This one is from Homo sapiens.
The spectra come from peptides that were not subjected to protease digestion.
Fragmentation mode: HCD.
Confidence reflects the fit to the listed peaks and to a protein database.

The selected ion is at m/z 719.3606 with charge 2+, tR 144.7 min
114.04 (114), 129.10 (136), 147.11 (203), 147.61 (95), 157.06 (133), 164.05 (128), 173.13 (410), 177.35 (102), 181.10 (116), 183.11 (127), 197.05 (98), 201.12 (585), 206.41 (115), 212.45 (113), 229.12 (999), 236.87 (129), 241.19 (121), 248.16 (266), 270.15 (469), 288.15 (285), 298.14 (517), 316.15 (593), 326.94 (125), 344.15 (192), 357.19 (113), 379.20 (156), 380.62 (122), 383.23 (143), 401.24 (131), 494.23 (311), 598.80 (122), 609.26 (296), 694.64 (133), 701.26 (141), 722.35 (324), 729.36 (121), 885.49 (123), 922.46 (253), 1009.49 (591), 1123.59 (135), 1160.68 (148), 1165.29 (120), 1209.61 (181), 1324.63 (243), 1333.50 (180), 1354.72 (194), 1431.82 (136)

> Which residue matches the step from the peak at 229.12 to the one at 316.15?
Observed difference: 87.03. Matching residue: serine (S). Residue mass: 87.03.

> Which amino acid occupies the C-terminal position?
That is lysine (K).

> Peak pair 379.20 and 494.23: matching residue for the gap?
That is a gap of 115.03, so it matches aspartate (D) (residue mass 115.03).

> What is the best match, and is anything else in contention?
IDSLSSLLDDMTK [very strong]

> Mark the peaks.
- 129.10: y(1)-H2O
- 147.11: y(1)
- 201.12: a(2)
- 229.12: b(2)
- 248.16: y(2)
- 288.15: a(3)
- 298.14: b(3)-H2O
- 316.15: b(3)
- 344.15: internal LDD
- 379.20: y(3)
- 401.24: internal LSSL
- 494.23: y(4)
- 609.26: y(5)
- 722.35: y(6)
- 922.46: y(8)
- 1009.49: y(9)
- 1209.61: y(11)
- 1324.63: y(12)

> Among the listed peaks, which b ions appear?
b2 and b3.

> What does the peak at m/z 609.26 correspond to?
m/z 609.26 represents y(5), namely the last 5 residues (DDMTK), charge 1+.

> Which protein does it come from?
Zyxin (ZYX, Q15942), residues 148 to 160.